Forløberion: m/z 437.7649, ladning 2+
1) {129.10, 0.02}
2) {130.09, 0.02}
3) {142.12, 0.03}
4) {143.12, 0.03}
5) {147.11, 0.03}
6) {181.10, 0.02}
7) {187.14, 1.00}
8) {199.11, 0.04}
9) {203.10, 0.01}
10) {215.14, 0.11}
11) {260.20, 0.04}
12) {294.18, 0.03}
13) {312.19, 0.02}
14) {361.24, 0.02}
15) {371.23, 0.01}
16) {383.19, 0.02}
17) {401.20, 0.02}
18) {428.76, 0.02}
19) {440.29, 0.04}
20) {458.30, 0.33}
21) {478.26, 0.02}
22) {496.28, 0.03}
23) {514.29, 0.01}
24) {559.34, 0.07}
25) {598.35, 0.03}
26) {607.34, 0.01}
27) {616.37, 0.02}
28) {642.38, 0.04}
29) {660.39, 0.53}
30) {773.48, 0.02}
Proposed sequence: TITTPTLK - high, 99%
Modified residues: none
Molecular formula: C39H71N9O13
Calculated monoisotopic mass: 873.5171 Da
Share of listed intensity explained: 94%
Bond coverage: 7 of 7
Neutral mass: 873.515 Da
Residues whose order the peaks leave open: none
Fragment ions:
ion	m/z
a2	187.14
y6	660.39
y4	458.30
b2	215.14
y5	559.34
y2	260.20
y4-H2O	440.29
y6-H2O	642.38
internal-TP	199.11
internal-PTL-H2O	294.18
b5-H2O	496.28
y1	147.11
parent-H2O²⁺	428.76
y1-H2O	129.10
internal-PTL	312.19
y7	773.48
internal-TP-H2O	181.10
internal-TTPT	401.20
y1-NH3	130.09
y3	361.24
internal-TT	203.10
b5	514.29

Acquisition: The peptides come from proteins digested with trypsin. Precursors were fragmented using HCD.